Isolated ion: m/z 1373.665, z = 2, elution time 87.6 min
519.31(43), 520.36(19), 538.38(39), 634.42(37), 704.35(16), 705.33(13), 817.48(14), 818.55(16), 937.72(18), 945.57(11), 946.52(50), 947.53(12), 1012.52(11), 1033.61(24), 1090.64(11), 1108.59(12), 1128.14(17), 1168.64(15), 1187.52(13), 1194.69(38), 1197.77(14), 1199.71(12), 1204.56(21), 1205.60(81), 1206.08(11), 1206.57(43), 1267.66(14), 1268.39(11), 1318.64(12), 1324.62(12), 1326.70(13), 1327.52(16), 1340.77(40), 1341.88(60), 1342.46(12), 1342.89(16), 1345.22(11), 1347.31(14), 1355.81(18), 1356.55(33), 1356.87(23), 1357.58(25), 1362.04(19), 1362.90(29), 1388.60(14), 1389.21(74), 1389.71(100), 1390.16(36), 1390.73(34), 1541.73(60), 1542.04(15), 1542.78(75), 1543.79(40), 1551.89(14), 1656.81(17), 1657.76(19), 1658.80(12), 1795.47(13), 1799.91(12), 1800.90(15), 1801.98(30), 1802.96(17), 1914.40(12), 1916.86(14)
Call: [+304.2054]-VDN[+0.9840]ALQSGN[+0.9840]SQESVTEQDSK[+304.2054], probability 60%; else [+304.2054]-VDNALQ[+0.9840]SGN[+0.9840]SQESVTEQDSK[+304.2054], probability 15%; else [+304.2054]-VDN[+0.9840]ALQSGNSQ[+0.9840]ESVTEQDSK[+304.2054], probability 10%
These differ only in where the modification sits.
Fragment annotation (top candidate): b2 (519.31); y2 (538.38); b3 (634.42); b5 (818.55); b6 (946.52); b6 M+1 (947.53); y16-H2O++ (1012.52); b7 (1033.61); b8 (1090.64); b9-H2O (1187.52); y8 (1197.77); b9 (1205.60); y9 (1326.70); y11 (1541.73); y12 (1656.81); y12 M+1 (1657.76); y14 (1800.90)

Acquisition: Source species: Mus musculus. Digest: trypsin. The measurements used Orbitrap Fusion as the mass spectrometer and CID for fragmentation. Low-resolution MS/MS; allow 0.5 m/z on fragment masses.